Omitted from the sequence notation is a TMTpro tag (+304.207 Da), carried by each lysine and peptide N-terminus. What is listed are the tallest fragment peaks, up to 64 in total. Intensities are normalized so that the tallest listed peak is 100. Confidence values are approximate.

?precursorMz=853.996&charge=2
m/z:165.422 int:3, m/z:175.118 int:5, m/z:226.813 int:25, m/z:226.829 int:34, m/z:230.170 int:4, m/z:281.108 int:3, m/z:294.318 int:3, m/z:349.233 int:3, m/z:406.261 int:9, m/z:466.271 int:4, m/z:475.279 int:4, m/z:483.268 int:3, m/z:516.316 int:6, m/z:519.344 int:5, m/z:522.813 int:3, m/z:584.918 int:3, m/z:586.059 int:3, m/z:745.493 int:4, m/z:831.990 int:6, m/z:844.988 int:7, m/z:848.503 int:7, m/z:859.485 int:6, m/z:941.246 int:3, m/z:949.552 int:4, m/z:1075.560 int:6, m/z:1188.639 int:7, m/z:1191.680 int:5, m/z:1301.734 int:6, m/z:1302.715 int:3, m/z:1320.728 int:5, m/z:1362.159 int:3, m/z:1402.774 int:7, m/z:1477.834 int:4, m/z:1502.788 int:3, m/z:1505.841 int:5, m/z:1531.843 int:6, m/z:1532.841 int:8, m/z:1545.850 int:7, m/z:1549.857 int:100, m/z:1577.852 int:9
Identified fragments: [(175.118, "y1 +R"), (516.316, "y4 +EVL"), (859.485, "y7 +TLE"), (1075.560, "y9 +SE"), (1188.639, "y10 +L"), (1301.734, "y11 +L"), (406.261, "b1 +T"), (519.344, "b2 +L"), (848.503, "b5 +LSE"), (949.552, "b6 +T"), (1191.680, "b8 +LE"), (1320.728, "b9 +E"), (1302.715, "b9-H2O"), (844.988, "parent-H2O^2+")]
Candidate: TLLSETLEEVLR
Certainty: 99%
Elemental formula: C69[13C]7H132N16[15N]2O25; Calculated mass: 1705.9787 Da; Explained intensity: 24%; Cleavages seen: 8 of 11; Measured neutral mass: 1705.977 Da

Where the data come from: The digest was prepared with trypsin. Recorded on Orbitrap Fusion Lumos.